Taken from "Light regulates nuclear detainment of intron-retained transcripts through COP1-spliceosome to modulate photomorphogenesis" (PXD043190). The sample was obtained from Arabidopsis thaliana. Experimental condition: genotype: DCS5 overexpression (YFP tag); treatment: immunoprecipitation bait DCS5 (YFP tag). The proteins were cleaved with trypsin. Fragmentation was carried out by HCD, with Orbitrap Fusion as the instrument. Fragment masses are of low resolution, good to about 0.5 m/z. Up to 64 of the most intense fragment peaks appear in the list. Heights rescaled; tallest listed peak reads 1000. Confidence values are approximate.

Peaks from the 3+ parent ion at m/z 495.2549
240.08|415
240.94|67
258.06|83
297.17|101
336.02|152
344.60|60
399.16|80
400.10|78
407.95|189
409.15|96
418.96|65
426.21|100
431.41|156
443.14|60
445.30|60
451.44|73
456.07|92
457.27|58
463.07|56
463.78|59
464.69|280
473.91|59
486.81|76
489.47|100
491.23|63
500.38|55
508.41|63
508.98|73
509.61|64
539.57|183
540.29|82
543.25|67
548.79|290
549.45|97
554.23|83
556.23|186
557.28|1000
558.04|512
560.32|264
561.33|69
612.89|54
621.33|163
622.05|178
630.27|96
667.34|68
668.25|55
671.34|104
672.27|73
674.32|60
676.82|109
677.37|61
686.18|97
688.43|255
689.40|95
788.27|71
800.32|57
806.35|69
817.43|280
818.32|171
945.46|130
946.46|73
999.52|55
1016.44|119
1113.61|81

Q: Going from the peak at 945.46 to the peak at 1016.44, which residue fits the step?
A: Between the peaks lies a gap of 70.98, matching alanine (A), for which the residue mass is 71.04.

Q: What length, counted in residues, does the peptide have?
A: 12 amino acid residues.

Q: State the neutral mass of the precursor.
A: By the relation M = (m/z − 1.00728) × 3, M is 1482.743 Da.

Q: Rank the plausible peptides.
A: [+42.0106]-AEKPAQEQEQKR
P(correct): 0.99

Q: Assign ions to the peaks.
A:
ion	m/z
y9++	557.28
y6	817.43
y4	560.32
y5	688.43
y6 iso1	818.32
y10++	621.33
y3	431.41
y7	945.46
y8	1016.44
y11-H2O++	676.82
y5-NH3	671.34
parent-H2O+++	489.47
y11++	686.18
y5 iso1	689.40
y9	1113.61
y8++	508.98
y7 iso1	946.46
y4 iso1	561.33
b6	667.34
y8-NH3	999.52